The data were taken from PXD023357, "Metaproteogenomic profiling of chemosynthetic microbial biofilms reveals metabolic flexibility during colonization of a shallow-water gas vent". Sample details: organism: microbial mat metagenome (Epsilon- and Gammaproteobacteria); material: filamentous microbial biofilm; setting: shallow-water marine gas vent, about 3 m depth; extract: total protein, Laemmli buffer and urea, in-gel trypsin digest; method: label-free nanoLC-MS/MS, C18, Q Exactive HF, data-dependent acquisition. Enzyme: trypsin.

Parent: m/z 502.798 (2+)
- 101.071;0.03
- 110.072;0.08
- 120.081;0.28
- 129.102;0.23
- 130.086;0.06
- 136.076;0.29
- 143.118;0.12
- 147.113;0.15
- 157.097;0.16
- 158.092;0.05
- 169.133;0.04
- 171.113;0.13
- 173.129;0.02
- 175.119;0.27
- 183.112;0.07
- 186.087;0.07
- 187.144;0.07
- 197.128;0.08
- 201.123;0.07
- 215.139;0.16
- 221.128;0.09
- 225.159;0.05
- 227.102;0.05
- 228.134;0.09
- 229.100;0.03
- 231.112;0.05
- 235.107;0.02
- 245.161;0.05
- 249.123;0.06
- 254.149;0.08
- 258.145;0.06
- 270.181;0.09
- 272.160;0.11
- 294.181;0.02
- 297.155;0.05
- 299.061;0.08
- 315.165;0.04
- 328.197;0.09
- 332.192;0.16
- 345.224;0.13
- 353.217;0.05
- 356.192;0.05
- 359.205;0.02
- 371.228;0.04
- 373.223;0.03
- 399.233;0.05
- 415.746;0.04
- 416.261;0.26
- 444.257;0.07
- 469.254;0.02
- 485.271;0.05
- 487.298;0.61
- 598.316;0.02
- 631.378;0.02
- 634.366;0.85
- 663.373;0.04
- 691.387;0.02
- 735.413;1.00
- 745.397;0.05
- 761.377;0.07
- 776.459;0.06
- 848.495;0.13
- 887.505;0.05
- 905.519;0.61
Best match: VGLTFAAGLR 99%
Modified residues: none
Peaks accounted for: y1 at 175.119, y3 at 345.224, y4 at 416.261, y5 at 487.298, y6 at 634.366, y7 at 735.413, y8 at 848.495, y9 at 905.519, b2 at 157.097, b3 at 270.181, b4 at 371.228, y1-NH3 at 158.092, y3-NH3 at 328.197, y4-NH3 at 399.233, y7-H2O++ at 359.205, y8-H2O++ at 415.746, y9-H2O at 887.505, y9-H2O++ at 444.257, b4-H2O at 353.217, a2 at 129.102, GL-CO internal at 143.118, GL internal at 171.113, LT-CO internal at 187.144, LT-H2O internal at 197.128, LT internal at 215.139, TF-CO internal at 221.128, TF-H2O internal at 231.112, TF internal at 249.123, GLT-H2O internal at 254.149, GLT internal at 272.160, imm. F at 120.081